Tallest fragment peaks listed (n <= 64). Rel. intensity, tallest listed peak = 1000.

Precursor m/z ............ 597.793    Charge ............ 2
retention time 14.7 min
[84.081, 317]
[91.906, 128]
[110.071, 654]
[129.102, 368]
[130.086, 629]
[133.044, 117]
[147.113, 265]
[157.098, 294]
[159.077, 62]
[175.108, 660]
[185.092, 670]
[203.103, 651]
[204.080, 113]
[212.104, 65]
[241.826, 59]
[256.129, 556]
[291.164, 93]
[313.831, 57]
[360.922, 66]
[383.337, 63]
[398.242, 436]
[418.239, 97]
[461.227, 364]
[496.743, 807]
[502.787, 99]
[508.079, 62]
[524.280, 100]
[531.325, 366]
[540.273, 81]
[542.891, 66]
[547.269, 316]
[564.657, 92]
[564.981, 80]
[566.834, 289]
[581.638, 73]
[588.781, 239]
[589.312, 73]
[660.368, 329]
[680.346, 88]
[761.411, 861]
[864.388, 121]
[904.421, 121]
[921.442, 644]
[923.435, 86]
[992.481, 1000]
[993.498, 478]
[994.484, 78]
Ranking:
1. TTAC[+57.0215]TELRDK: very strong
PTMs: carbamidomethylation on C4 | Elemental formula: C47H83N15O19S | Cleavages seen: 8 of 9
Peak assignments: imm. K-17 84.081, y1-18 129.102, y1-17 130.086, imm. C(cam) 133.044, y1 147.113, a2 175.108, b2-18 185.092, b2 203.103, b3-18 256.129, y3 418.239, y7^2 461.227, y8^2 496.743, y4 531.325, y9^2 547.269, precursor-18^2 588.781, y5 660.368, y6 761.411, y7-17 904.421, y7 921.442, y8 992.481

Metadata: Sampled organism(s): Homo sapiens. Recorded for this sample: strain: U2OS; treatment: untreated; time: 0 h; extract: His10-SUMO-2 conjugate purification (denaturing). Digestion of the proteins employed trypsin. Spectra were acquired by HCD fragmentation.